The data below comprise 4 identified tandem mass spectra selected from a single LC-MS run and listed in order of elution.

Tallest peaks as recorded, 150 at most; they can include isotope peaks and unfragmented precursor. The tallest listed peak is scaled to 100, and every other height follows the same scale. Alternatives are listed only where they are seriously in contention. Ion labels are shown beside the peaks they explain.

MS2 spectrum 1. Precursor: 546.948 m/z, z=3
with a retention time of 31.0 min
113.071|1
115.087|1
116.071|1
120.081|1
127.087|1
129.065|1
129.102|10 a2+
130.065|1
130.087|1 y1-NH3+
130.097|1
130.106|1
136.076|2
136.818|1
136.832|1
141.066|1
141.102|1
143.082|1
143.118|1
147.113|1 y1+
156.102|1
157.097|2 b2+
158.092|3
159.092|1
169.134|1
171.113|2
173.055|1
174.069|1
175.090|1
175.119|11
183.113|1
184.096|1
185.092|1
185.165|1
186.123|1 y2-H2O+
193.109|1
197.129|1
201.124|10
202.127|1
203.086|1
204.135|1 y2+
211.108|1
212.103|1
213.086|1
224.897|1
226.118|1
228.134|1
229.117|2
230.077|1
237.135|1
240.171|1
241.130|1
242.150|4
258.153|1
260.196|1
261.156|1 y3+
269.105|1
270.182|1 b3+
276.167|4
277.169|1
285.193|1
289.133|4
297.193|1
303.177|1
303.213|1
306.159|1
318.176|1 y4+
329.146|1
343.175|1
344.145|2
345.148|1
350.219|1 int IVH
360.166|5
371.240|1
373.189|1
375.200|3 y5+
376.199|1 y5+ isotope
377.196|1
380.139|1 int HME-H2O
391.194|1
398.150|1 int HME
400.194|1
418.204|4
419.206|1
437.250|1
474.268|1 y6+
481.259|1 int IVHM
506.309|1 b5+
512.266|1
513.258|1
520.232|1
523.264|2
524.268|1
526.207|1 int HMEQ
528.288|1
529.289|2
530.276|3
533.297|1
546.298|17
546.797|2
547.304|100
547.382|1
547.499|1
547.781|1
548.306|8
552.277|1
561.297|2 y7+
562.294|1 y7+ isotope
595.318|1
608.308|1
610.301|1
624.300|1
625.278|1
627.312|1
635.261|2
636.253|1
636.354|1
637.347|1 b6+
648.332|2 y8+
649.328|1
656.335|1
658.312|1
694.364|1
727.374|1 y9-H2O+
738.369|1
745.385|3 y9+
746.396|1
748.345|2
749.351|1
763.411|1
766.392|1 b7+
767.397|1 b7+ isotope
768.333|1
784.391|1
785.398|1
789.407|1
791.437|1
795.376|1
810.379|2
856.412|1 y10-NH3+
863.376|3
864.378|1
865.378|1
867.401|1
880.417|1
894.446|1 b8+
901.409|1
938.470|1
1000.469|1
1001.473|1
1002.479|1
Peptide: GVIVHMEQPSSVGGGGK, 99%
Intensity explained: 12%
Residues the ladder does not order: G1-V2, V4-H5

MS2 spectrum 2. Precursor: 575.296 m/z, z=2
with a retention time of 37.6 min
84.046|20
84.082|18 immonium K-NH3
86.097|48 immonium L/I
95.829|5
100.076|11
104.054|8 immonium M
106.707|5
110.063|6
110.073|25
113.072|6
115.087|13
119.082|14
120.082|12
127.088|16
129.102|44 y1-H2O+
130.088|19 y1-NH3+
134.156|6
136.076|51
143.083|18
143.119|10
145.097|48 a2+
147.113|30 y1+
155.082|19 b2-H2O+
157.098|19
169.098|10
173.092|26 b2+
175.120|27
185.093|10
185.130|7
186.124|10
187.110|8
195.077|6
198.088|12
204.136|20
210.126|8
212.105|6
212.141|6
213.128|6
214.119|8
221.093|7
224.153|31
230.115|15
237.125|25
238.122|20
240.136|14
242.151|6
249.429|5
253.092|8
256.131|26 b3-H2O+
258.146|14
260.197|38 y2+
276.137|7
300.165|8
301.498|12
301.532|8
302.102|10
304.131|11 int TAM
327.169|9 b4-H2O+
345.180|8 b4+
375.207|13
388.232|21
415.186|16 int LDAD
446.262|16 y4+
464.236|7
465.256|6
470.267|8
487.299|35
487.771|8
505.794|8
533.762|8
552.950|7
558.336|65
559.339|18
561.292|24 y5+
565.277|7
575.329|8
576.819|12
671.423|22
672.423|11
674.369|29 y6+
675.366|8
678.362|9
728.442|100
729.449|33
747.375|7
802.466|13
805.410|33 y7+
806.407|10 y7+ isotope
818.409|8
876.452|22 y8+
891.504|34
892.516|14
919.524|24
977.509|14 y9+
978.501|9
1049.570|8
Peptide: ATTAMLDADLK, 99%
Intensity explained: 32%
Source protein: Phosphate-specific transport system accessory protein PhoU (phoU, A0ABY6IB56)
Location: 30-40
Residues the ladder does not order: A1-T2, A8-D9

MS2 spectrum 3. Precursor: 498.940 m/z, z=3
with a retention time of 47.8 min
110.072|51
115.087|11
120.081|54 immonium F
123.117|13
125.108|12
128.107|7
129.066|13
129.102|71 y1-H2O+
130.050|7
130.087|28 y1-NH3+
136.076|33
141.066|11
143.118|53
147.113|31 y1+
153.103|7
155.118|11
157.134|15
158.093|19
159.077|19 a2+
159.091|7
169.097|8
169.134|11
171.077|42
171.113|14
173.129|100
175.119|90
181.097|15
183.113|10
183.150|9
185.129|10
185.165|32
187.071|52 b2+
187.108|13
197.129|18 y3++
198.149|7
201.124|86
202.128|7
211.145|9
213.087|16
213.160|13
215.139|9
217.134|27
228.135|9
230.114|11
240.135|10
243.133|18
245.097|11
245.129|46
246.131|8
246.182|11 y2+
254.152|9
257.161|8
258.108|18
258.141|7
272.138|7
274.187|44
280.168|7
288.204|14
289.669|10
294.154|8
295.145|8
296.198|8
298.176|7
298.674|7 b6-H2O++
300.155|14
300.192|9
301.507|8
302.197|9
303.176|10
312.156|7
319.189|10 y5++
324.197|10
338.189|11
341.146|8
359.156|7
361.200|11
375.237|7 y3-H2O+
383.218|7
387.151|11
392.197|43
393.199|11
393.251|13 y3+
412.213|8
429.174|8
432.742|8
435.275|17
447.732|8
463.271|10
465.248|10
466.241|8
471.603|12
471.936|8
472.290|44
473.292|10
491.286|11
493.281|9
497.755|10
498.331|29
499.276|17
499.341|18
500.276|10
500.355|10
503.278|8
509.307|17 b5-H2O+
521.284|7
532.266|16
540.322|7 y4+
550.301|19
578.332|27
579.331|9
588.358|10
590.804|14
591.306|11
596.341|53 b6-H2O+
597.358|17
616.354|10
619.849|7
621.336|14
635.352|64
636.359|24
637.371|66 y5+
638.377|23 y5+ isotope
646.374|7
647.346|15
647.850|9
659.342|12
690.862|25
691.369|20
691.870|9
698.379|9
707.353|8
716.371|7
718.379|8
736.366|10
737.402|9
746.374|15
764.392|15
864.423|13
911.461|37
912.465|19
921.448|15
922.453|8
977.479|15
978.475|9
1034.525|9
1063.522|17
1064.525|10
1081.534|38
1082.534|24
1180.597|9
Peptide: EGVKLSPM[+15.9949]PFFVK, 90%
Intensity explained: 18%
Source protein: Dihydrolipoamide acetyltransferase component of pyruvate dehydrogenase complex (sucB, A0ABY6I6W8)
Location: 422-434
Residues the ladder does not order: E1-G2, V3-M8

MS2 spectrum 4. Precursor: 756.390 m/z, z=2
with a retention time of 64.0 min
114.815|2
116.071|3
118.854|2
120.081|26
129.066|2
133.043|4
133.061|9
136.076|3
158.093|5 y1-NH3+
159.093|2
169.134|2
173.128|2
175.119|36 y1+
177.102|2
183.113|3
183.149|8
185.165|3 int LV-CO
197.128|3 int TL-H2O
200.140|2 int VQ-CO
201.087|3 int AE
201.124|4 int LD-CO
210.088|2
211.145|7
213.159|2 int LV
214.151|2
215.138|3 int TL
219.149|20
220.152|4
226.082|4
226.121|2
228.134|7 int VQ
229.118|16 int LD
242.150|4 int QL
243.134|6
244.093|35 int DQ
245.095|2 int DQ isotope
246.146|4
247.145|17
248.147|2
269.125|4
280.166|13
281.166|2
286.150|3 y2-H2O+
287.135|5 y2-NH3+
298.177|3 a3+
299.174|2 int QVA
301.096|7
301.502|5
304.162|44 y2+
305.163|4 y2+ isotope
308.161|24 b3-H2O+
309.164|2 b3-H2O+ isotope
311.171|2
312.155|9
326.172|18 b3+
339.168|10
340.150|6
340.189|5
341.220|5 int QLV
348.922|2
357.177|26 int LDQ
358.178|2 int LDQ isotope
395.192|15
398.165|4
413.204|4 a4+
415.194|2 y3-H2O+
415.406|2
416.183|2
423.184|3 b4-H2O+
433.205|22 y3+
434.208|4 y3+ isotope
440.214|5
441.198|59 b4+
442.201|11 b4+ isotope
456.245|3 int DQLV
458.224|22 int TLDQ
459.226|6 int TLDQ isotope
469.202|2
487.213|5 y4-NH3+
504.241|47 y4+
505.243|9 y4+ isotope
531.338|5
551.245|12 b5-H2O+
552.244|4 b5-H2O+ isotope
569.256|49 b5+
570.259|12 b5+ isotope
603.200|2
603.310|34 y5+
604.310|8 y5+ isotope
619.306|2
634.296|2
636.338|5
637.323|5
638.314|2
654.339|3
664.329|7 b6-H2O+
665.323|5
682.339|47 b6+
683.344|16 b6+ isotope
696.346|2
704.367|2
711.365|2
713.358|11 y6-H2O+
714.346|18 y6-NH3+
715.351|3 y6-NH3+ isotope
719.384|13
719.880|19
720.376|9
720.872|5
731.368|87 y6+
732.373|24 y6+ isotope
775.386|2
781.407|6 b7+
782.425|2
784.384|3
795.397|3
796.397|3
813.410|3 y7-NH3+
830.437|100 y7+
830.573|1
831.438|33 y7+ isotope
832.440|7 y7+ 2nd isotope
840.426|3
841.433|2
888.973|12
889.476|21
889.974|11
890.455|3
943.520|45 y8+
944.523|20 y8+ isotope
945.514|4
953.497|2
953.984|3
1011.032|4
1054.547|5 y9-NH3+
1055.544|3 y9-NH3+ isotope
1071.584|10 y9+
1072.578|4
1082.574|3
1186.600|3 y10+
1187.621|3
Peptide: [-17.0265]-QTLDQLVQVAEER, 99%
Intensity explained: 72%
Source protein: Tetratricopeptide repeat protein (OGH68_25280, A0ABY6IBT1)
Location: 148-160
Residues the ladder does not order: Q1-L3

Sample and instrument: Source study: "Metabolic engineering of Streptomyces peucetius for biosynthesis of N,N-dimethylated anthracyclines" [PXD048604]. The analysed material came from Streptomyces peucetius subsp. caesius. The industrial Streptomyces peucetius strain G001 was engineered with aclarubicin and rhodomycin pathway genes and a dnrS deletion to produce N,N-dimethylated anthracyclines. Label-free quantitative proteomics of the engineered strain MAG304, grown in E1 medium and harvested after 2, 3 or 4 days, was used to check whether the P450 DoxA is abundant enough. The sample was digested using trypsin. Spectra from Q Exactive HF, fragmentation method HCD.